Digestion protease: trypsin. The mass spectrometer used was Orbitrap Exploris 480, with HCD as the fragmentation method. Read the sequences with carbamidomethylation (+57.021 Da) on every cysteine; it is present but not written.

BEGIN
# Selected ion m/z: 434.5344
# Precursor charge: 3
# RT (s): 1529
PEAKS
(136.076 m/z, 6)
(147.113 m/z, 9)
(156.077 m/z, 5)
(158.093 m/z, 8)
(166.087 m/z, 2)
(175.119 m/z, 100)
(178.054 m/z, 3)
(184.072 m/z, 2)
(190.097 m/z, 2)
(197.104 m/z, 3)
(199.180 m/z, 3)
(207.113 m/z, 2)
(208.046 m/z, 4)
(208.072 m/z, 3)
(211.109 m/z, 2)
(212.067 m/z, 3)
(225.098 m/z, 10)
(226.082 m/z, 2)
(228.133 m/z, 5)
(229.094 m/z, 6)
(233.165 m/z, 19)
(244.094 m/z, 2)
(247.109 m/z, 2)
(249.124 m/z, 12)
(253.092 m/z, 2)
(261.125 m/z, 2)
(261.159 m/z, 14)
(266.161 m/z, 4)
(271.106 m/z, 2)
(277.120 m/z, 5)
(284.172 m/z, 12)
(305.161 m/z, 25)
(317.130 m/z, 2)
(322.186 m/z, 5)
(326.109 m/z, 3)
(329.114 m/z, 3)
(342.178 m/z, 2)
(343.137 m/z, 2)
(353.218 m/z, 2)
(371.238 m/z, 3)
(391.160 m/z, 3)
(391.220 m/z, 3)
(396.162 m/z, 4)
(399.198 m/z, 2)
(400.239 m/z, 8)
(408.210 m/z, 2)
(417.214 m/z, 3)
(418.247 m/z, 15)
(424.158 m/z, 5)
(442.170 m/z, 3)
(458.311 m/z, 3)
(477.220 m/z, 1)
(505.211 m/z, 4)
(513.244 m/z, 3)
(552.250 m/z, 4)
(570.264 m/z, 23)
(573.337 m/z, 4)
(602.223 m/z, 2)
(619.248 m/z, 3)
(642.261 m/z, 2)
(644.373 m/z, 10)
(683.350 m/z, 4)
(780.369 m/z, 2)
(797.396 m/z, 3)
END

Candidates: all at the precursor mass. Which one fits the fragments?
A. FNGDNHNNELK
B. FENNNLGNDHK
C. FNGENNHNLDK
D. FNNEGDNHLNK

B. Matched fragment ions of the b and y series: 2 for A, 12 for B, 1 for C and 5 for D.

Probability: 99%
Annotation: y1 (147.113), a2 (249.124), y2-H2O (266.161), b2 (277.120), y2 (284.172), y6^2+ (342.178), internal NNN (343.137), b3 (391.160), y3 (399.198), internal GNDH (424.158), b4 (505.211), y4 (513.244), y5-H2O (552.250), y5 (570.264), b5-NH3 (602.223), b5 (619.248), y6 (683.350), y7-NH3 (780.369), y7 (797.396)